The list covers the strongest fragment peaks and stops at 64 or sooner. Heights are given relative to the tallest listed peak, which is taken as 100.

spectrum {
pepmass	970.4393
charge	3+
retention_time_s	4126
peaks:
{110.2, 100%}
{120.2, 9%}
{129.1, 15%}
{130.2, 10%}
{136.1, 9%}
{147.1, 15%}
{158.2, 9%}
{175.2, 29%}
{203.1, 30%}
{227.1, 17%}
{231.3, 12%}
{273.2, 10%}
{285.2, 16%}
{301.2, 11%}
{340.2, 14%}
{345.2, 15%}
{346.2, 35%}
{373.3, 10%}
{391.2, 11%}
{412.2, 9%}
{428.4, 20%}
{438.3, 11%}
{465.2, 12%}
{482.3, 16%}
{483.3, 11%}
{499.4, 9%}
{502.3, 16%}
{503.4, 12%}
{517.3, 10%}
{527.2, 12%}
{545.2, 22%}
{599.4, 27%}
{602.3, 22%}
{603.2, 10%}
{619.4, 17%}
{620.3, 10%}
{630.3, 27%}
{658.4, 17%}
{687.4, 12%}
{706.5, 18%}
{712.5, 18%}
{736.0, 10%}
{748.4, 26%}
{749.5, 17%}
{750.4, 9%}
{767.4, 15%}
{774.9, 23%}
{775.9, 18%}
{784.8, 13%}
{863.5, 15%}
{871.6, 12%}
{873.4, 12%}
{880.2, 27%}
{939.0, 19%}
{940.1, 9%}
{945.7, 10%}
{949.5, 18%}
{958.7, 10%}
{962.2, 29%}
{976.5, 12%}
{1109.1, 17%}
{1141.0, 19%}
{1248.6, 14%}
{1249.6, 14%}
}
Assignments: 175.2 is y1, 345.2 is y3, 482.3 is y4, 619.4 is y5, 748.4 is y6, 863.5 is y7, 976.5 is y8, 1248.6 is y11, 706.5 is y12 2+, 774.9 is y13 2+, 517.3 is y13 3+, 880.2 is y15 2+, 945.7 is y16 2+, 1141.0 is y19 2+, 231.3 is b2, 346.2 is b3, 630.3 is b5, 687.4 is b6, 873.4 is b7, 158.2 is y1-NH3, 203.1 is a2, 465.2 is y4-NH3 or a4, 602.3 is y5-NH3 or a5, 110.2 is imm H, 120.2 is imm F, 136.1 is imm Y
Sequences that fit:
- MVDFHGWM[Oxidation]MPLHYGSQLDEHHAVR, probability 0.60
- MVDFHGWM[Oxidation]MPLHYGSQIDEHHAVR, probability 0.30
- MVDFHGWMM[Oxidation]PLHYGSQIDEHHAVR, probability 0.10
Measured neutral mass: 2908.296 Da

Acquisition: The sample: organism: Salmonella enterica serovar Typhimurium; material: cells; medium: M9CA medium with glucose. Peptides were generated by digestion with trypsin. Instrument used: Orbitrap Fusion Lumos. Fragment m/z values are accurate only to about 0.5.